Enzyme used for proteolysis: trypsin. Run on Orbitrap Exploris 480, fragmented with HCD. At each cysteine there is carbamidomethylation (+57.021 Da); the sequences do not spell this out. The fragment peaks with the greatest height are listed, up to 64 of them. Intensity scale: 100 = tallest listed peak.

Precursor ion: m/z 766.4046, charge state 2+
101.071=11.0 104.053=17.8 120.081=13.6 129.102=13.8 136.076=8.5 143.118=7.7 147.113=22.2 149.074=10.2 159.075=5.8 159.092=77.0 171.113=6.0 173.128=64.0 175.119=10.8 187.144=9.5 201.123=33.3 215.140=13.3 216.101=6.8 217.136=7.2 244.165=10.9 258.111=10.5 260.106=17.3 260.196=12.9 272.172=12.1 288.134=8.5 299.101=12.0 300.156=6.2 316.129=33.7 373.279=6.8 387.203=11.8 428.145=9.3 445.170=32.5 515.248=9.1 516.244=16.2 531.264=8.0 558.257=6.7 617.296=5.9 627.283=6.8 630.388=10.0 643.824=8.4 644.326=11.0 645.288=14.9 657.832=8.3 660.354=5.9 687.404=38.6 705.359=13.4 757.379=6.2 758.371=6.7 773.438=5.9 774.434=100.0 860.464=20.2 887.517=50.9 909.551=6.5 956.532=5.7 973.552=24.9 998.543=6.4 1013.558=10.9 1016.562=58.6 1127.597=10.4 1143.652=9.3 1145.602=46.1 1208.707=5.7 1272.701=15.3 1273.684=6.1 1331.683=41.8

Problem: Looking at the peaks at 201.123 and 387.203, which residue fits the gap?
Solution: The residue mass of tryptophan (W) is 186.079, which matches the gap of 186.080.

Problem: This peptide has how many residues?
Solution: It has 14 residues.

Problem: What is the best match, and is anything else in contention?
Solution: {"TVWEEISGGAEIIK": "99%"}

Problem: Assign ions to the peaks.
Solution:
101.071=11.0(unassigned) 104.053=17.8(unassigned) 120.081=13.6(unassigned) 129.102=13.8(y1-H2O) 136.076=8.5(unassigned) 143.118=7.7(unassigned) 147.113=22.2(y1) 149.074=10.2(unassigned) 159.075=5.8(unassigned) 159.092=77.0(immonium W) 171.113=6.0(unassigned) 173.128=64.0(a2) 175.119=10.8(unassigned) 187.144=9.5(unassigned) 201.123=33.3(b2) 215.140=13.3(unassigned) 216.101=6.8(unassigned) 217.136=7.2(unassigned) 244.165=10.9(unassigned) 258.111=10.5(int(GAE)) 260.106=17.3(unassigned) 260.196=12.9(y2) 272.172=12.1(unassigned) 288.134=8.5(int(WE-CO)) 299.101=12.0(unassigned) 300.156=6.2(unassigned) 316.129=33.7(int(WE)) 373.279=6.8(y3) 387.203=11.8(b3) 428.145=9.3(unassigned) 445.170=32.5(int(WEE)) 515.248=9.1(unassigned) 516.244=16.2(b4) 531.264=8.0(unassigned) 558.257=6.7(int(WEEI)) 617.296=5.9(a5) 627.283=6.8(b5-H2O) 630.388=10.0(unassigned) 643.824=8.4(unassigned) 644.326=11.0(unassigned) 645.288=14.9(b5) 657.832=8.3(y12-NH3(2+)) 660.354=5.9(unassigned) 687.404=38.6(y7) 705.359=13.4(unassigned) 757.379=6.2(unassigned) 758.371=6.7(b6) 773.438=5.9(unassigned) 774.434=100.0(y8) 860.464=20.2(unassigned) 887.517=50.9(y9) 909.551=6.5(unassigned) 956.532=5.7(unassigned) 973.552=24.9(unassigned) 998.543=6.4(y10-H2O) 1013.558=10.9(unassigned) 1016.562=58.6(y10) 1127.597=10.4(y11-H2O) 1143.652=9.3(unassigned) 1145.602=46.1(y11) 1208.707=5.7(unassigned) 1272.701=15.3(unassigned) 1273.684=6.1(unassigned) 1331.683=41.8(y12)

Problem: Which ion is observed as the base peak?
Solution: m/z 774.434 corresponds to y8, i.e. the last 8 residues (SGGAEIIK), charge 1+.

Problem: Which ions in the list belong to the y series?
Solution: y1, y2, y3, y7, y8, y9, y10, y11 and y12.

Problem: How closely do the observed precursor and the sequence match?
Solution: Theory gives m/z 766.4038; the error is then +1.1 ppm.